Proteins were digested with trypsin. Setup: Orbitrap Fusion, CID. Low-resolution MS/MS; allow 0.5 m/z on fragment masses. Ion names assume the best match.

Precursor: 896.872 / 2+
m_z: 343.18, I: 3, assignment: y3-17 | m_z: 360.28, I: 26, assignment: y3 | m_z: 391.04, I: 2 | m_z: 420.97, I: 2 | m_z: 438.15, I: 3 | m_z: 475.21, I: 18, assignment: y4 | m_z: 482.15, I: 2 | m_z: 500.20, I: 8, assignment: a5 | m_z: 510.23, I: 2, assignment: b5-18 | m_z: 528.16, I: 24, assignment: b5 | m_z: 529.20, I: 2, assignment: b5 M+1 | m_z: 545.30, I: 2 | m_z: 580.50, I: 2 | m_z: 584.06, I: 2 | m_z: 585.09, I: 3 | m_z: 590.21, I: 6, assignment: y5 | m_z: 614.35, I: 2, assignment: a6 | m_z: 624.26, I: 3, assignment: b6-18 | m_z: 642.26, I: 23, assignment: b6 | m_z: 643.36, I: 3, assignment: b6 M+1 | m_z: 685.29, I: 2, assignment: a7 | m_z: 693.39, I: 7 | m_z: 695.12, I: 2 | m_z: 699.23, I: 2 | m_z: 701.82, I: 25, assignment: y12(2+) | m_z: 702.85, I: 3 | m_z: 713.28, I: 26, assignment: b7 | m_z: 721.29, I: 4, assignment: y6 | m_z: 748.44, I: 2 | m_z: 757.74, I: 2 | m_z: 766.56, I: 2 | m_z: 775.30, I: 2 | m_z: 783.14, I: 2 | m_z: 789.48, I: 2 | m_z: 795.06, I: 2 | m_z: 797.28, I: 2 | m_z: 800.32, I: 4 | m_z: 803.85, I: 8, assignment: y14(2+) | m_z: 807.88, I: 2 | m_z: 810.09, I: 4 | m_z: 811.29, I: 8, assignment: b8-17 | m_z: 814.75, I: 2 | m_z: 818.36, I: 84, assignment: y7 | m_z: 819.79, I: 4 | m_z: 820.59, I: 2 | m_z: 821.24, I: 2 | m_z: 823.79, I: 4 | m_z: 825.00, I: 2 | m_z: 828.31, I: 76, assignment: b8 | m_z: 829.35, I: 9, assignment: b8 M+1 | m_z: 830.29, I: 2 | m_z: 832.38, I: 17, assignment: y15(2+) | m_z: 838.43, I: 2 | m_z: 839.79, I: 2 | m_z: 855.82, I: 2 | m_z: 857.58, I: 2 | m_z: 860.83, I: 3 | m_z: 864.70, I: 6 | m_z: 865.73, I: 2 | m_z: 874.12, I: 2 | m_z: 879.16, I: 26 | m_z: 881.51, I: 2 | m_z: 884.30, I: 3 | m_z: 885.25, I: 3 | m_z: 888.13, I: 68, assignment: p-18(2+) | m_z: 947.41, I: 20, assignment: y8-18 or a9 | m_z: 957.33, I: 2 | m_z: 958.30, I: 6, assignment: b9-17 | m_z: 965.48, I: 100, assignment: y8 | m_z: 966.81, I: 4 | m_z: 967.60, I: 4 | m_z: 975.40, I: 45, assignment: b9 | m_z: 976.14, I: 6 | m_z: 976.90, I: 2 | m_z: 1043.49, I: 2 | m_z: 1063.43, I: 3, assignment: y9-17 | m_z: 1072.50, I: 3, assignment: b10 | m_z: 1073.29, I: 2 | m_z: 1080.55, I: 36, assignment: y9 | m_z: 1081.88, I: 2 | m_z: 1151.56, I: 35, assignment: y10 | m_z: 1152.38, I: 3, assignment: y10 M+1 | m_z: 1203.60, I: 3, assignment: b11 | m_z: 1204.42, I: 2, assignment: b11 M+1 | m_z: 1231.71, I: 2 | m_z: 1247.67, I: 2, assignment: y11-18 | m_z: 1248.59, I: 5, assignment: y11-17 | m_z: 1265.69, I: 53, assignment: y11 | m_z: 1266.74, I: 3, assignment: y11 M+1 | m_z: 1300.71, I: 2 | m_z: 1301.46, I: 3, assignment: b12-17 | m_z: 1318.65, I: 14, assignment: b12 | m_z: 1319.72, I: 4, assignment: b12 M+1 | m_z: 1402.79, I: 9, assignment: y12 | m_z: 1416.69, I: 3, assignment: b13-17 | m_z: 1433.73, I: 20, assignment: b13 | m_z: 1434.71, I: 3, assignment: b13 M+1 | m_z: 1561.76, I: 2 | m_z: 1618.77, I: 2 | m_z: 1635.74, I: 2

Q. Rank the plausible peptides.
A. (+42.01)-SGGFHNADFPMDDQGR
Est. probability: 0.99

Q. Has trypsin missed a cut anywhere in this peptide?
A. Count: 0.

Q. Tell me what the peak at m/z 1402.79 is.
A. The ion y12 gives the peak at m/z 1402.79; it corresponds to the last 12 residues (HNADFPMDDQGR), charge 1+.

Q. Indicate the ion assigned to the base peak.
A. The peak at m/z 965.48 is the ion y8, which here means the last 8 residues (FPMDDQGR), charge 1+.

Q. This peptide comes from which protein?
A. Phosphorylase superfamily protein (PAPYR_2358, A0ABQ8UQ64), residues 2 to 17.